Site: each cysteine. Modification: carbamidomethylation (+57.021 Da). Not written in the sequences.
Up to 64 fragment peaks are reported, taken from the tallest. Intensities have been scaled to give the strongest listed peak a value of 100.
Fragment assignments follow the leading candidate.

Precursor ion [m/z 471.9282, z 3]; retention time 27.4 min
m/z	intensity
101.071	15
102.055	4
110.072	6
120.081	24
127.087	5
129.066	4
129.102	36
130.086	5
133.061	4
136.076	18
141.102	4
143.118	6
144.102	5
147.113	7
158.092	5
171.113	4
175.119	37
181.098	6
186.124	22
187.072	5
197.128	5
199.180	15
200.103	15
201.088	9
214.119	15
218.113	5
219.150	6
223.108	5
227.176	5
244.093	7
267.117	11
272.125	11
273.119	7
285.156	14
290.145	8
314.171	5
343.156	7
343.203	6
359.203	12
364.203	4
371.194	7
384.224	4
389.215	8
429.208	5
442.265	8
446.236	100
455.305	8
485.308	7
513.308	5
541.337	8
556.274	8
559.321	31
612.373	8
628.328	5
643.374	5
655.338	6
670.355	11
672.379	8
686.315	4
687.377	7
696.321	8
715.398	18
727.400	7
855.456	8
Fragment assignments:
175.119  y1+
290.145  y2+
389.215  y3+
446.236  y4+
559.321  y5+
687.377  y6+
343.203  b3+
442.265  b4+
541.337  b5+
612.373  b6+
727.400  b7+
364.203  b7++
855.456  b8+
158.092  y1-NH3+
273.119  y2-NH3+
429.208  y4-NH3+
670.355  y6-NH3+
272.125  int GVD
314.171  int DVV
101.071  imm. Q
Top hit: VKDVVADQLGVDR, confident
Formula: C60H104N18O21 | Error: +0.3 ppm | Intensity explained: 43% | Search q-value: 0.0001 | Protein: Acyl carrier protein (TGGT1_264080, A0A125YUQ8) | Residues: 110-122 | Protein's organism: Toxoplasma gondii | Precursor neutral mass: 1412.763 Da

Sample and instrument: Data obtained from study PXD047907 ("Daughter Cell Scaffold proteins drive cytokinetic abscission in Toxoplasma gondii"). The sample was prepared from Toxoplasma gondii GT1. Sample conditions: material: tachyzoites. Peptides were produced with trypsin as the protease. Instrument for these spectra: Q Exactive.